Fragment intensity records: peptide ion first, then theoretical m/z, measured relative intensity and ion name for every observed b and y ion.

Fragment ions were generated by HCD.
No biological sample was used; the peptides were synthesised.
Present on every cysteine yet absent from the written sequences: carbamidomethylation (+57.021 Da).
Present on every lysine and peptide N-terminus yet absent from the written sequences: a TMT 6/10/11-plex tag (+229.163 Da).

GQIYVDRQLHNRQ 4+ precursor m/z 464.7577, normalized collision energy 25
  277.64(8%) = y4++
  287.19(6%) = b1
  317.85(31%) = y7+++
  389.21(14%) = y9+++
  415.25(100%) = b2
  417.22(19%) = y3
  443.57(36%) = y10+++
  476.27(11%) = y7++
  480.60(6%) = b10+++
  481.26(6%) = y11+++
  528.33(61%) = b3
  533.78(31%) = y8++
  554.28(6%) = y4
  583.31(89%) = y9++
  595.33(8%) = b8++
  651.87(8%) = b9++
  664.84(58%) = y10++
  691.40(6%) = b4
  721.39(3%) = y11++

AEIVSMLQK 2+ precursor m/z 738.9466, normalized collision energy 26
  301.21(46%) = b1
  376.28(69%) = y1
  430.25(89%) = b2
  504.33(55%) = y2
  543.33(79%) = b3
  617.42(45%) = y3
  642.40(100%) = b4
  729.43(35%) = b5
  748.46(33%) = y4
  835.49(99%) = y5
  860.47(31%) = b6
  934.56(82%) = y6
  973.56(46%) = b7
  1047.64(50%) = y7
  1101.62(38%) = b8
  1176.69(46%) = y8

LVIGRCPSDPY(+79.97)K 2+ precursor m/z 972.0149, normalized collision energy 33
  343.25(6%) = b1
  376.28(10%) = y1
  442.32(5%) = b2
  555.41(4%) = b3
  614.34(9%) = b9++
  694.82(2%) = y9++
  716.36(100%) = y3
  751.36(1%) = y10++
  768.53(4%) = b5
  831.39(1%) = y4
  928.56(3%) = b6
  1015.47(4%) = y6
  1112.64(1%) = b8
  1227.67(46%) = b9

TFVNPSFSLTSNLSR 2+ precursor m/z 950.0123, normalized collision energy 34
  175.12(23%) = y1
  331.22(62%) = b1
  478.29(77%) = b2
  577.35(69%) = b3
  677.36(8%) = y6
  691.40(100%) = b4
  875.48(8%) = b6
  877.47(15%) = y8
  1022.55(8%) = b7
  1109.58(8%) = b8
  1111.57(8%) = y10
  1208.63(100%) = y11
  1322.67(54%) = y12
  1421.74(23%) = y13
  1568.81(15%) = y14

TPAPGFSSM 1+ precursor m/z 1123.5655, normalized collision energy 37
  150.06(5%) = y1
  237.09(11%) = y2
  324.12(6%) = y3
  331.22(100%) = b1
  428.27(8%) = b2
  499.31(62%) = b3
  528.21(2%) = y5
  596.36(2%) = b4
  625.27(73%) = y6
  653.38(10%) = b5
  696.30(8%) = y7
  793.35(5%) = y8
  800.45(5%) = b6
  887.48(4%) = b7
  974.51(2%) = b8

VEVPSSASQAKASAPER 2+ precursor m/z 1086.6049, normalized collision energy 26
  175.12(19%) = y1
  329.24(32%) = b1
  401.21(14%) = y3
  458.28(100%) = b2
  472.25(7%) = y4
  557.35(97%) = b3
  559.28(8%) = y5
  630.32(8%) = y6
  654.40(3%) = b4
  716.39(2%) = y12++
  741.43(3%) = b5
  771.95(3%) = b11++
  807.47(3%) = b12++
  808.43(25%) = y14++
  828.47(4%) = b6
  850.98(3%) = b13++
  857.97(15%) = y15++
  886.50(6%) = b14++
  899.50(6%) = b7
  922.49(8%) = y16++
  986.54(5%) = b8
  987.58(6%) = y7
  999.55(11%) = b16++
  1058.62(6%) = y8
  1114.59(5%) = b9
  1185.63(3%) = b10
  1186.67(4%) = y9
  1273.71(8%) = y10
  1344.74(5%) = y11
  1431.78(6%) = y12
  1518.81(5%) = y13
  1542.89(5%) = b11
  1613.93(3%) = b12
  1615.86(92%) = y14
  1700.96(2%) = b13
  1714.93(14%) = y15
  1772.00(5%) = b14
  1843.97(15%) = y16
  1998.09(6%) = b16

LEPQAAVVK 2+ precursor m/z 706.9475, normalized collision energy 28
  343.25(25%) = b1
  376.28(24%) = y1
  471.30(9%) = y7++
  472.30(100%) = b2
  475.34(19%) = y2
  535.82(2%) = y8++
  574.41(11%) = y3
  645.45(12%) = y4
  697.41(8%) = b4
  716.49(12%) = y5
  768.45(9%) = b5
  839.48(9%) = b6
  844.55(2%) = y6
  938.55(10%) = b7
  941.60(65%) = y7
  1037.62(10%) = b8
  1070.64(8%) = y8

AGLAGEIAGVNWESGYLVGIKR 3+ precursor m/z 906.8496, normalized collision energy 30
  175.12(47%) = y1
  266.69(4%) = y2++
  301.21(40%) = b1
  323.23(4%) = y3++
  351.74(32%) = y4++
  358.23(19%) = b2
  401.28(13%) = y5++
  457.82(9%) = y6++
  471.31(53%) = b3
  532.38(11%) = y2
  539.35(9%) = y7++
  542.35(55%) = b4
  567.86(21%) = y8++
  599.37(19%) = b5
  611.38(98%) = y9++
  645.46(6%) = y3
  675.90(15%) = y10++
  702.48(57%) = y4
  728.41(100%) = b6
  768.94(40%) = y11++
  801.55(38%) = y5
  825.96(64%) = y12++
  841.50(83%) = b7
  875.50(28%) = y13++
  904.01(68%) = y14++
  912.54(62%) = b8
  914.63(34%) = y6
  939.53(70%) = y15++
  969.56(94%) = b9
  996.07(55%) = y16++
  1060.59(21%) = y17++
  1068.63(92%) = b10
  1077.70(13%) = y7
  1089.10(70%) = y18++
  1124.62(72%) = y19++
  1134.72(38%) = y8
  1181.16(17%) = y20++
  1182.67(77%) = b11
  1209.67(53%) = y21++
  1221.75(85%) = y9
  1272.71(53%) = b21++
  1350.79(49%) = y10
  1368.75(13%) = b12
  1497.79(21%) = b13
  1536.87(23%) = y11
  1641.84(6%) = b15
  1650.92(28%) = y12
  1878.04(4%) = y15

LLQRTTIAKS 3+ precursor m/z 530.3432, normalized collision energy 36
  343.25(25%) = b1
  370.75(46%) = b4++
  421.28(8%) = b5++
  456.34(31%) = b2
  463.31(42%) = y2
  471.80(12%) = b6++
  503.32(4%) = y7++
  528.34(8%) = b7++
  534.34(100%) = y3
  563.86(10%) = b8++
  567.35(8%) = y8++
  584.40(21%) = b3
  623.89(33%) = y9++
  647.43(29%) = y4
  748.48(21%) = y5
  849.52(21%) = y6
  1126.71(2%) = b8